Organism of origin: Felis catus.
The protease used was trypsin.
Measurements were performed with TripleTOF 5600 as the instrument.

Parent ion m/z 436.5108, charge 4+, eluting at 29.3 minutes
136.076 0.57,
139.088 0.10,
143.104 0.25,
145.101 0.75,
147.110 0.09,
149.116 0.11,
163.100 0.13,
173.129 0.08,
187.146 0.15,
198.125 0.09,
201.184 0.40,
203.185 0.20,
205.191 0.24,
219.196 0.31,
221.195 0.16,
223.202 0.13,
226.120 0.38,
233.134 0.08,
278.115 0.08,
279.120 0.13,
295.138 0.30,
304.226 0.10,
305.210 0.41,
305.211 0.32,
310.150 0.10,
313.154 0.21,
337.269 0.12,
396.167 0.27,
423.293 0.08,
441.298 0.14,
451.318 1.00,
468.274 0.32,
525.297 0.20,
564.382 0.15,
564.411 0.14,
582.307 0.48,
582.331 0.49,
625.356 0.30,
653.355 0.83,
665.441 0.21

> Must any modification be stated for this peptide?
Yes. Mods: an iTRAQ 8-plex tag on the N-terminus and an iTRAQ 8-plex tag on K11.

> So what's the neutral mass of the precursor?
The neutral mass is 1742.014 Da, from (m/z − 1.00728) × 4.

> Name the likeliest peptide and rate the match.
* (itraq8)-YGGAPQSLTLK(itraq8) | 99%

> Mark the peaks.
136.076,imm Y
226.120,internal GAP
305.211,whole tag
451.318,y1
468.274,b1
525.297,b2
564.411,y2
582.307,b3
625.356,a4
653.355,b4
665.441,y3

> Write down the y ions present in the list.
y1, y2 and y3.

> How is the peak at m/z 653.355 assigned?
m/z 653.355 is b4: the first 4 residues (YGGA), charge 1+.

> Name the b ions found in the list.
b1, b2, b3 and b4.

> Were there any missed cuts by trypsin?
No missed cleavages.